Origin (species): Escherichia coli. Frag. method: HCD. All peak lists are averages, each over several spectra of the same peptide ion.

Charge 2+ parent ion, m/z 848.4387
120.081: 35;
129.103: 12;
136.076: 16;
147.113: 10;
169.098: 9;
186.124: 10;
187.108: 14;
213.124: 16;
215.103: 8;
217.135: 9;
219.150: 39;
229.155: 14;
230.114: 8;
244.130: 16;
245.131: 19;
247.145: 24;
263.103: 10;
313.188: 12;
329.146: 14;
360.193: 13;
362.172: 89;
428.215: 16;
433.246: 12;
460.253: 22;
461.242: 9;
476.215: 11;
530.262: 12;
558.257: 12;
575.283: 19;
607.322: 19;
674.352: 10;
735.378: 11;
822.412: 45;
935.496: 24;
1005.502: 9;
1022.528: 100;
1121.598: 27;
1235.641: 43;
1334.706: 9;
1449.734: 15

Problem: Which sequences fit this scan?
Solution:
1. VFDVNVSLSQFNQAK, 0.99

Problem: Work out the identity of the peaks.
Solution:
120.081	Imm-F
129.103	y1-H2O
147.113	y1
169.098	int. VS-H2O
187.108	int. VS
215.103	int. DV
219.150	a2
247.145	b2
263.103	int. FD
313.188	int. VNV
329.146	int. DVN
362.172	b3
428.215	int. DVNV
433.246	a4
460.253	y4
461.242	b4
476.215	int. FDVN
558.257	b5-NH3
575.283	b5
607.322	y5
674.352	b6
735.378	y6
822.412	y7
935.496	y8
1005.502	y9-NH3
1022.528	y9
1121.598	y10
1235.641	y11
1334.706	y12
1449.734	y13